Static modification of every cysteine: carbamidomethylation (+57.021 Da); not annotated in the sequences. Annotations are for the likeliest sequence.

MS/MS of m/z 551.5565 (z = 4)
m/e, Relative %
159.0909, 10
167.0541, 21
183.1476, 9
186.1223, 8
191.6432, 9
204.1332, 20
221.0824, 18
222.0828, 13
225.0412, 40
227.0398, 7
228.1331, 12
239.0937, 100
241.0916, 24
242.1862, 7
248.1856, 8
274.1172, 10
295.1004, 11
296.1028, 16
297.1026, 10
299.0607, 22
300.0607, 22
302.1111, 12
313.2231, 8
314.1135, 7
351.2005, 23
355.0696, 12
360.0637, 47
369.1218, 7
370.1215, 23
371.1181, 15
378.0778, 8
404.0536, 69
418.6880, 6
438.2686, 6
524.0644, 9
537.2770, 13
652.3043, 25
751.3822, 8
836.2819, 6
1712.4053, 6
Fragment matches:
204.1332 → y2 +GK
351.2005 → y3 +F
537.2770 → y4 +W
652.3043 → y5 +D
751.3822 → y6 +V
242.1862 → b2 +IK
313.2231 → b3 +A
186.1223 → y2-18
159.0909 → Imm-W
Candidates, best first:
1. IKAPISSDKLIGQTVDWFGK 90%
Modified residues: none; Elemental formula: C102H163N25O29; Intensity explained: 17%; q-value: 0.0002; Protein: Plastocyanin-like domain-containing protein (NITMOv2_3660, A0A0K2GHG0); Organism: Nitrospira moscoviensis

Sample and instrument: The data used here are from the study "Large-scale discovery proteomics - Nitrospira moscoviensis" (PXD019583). The sample derives from Nitrospira moscoviensis. The digest was prepared with trypsin. Acquired on Q Exactive.